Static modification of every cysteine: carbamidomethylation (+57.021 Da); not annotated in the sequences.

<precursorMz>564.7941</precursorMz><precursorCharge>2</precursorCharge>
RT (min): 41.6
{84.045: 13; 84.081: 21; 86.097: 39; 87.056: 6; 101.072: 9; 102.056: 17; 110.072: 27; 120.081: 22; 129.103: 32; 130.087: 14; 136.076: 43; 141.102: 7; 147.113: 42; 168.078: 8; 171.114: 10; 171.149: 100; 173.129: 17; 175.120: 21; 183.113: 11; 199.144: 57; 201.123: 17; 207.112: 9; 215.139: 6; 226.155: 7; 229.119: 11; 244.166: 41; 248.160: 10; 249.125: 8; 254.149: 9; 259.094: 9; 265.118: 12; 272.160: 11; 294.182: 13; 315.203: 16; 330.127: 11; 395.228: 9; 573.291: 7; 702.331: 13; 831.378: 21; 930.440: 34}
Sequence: VVVEEEEAPK [0.99]
Modified residues: none | Chemical formula: C49H81N11O19 | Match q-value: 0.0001 | Protein: SAP domain-containing protein (acin-1, P91156) | Measured neutral mass: 1127.574 Da
Ion assignments:
{84.045: 13 imm E-H2O; 84.081: 21 imm K-NH3; 86.097: 39 n/a; 87.056: 6 n/a; 101.072: 9 n/a; 102.056: 17 imm E; 110.072: 27 n/a; 120.081: 22 n/a; 129.103: 32 y1-H2O; 130.087: 14 y1-NH3; 136.076: 43 n/a; 141.102: 7 n/a; 147.113: 42 y1; 168.078: 8 n/a; 171.114: 10 n/a; 171.149: 100 a2; 173.129: 17 n/a; 175.120: 21 n/a; 183.113: 11 n/a; 199.144: 57 b2; 201.123: 17 VE-CO internal; 207.112: 9 n/a; 215.139: 6 n/a; 226.155: 7 y2-H2O; 229.119: 11 VE internal; 244.166: 41 y2; 248.160: 10 n/a; 249.125: 8 n/a; 254.149: 9 n/a; 259.094: 9 EE internal; 265.118: 12 n/a; 272.160: 11 n/a; 294.182: 13 n/a; 315.203: 16 y3; 330.127: 11 EEA internal; 395.228: 9 n/a; 573.291: 7 y5; 702.331: 13 y6; 831.378: 21 y7; 930.440: 34 y8}

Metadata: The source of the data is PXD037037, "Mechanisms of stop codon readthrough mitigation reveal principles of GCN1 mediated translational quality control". Organisms in this study: Caenorhabditis elegans and Homo sapiens. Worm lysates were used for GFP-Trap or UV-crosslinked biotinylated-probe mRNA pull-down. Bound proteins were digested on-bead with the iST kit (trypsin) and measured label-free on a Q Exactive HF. Proteins were cut into peptides with trypsin. Spectra from Q Exactive HF, fragmentation method HCD.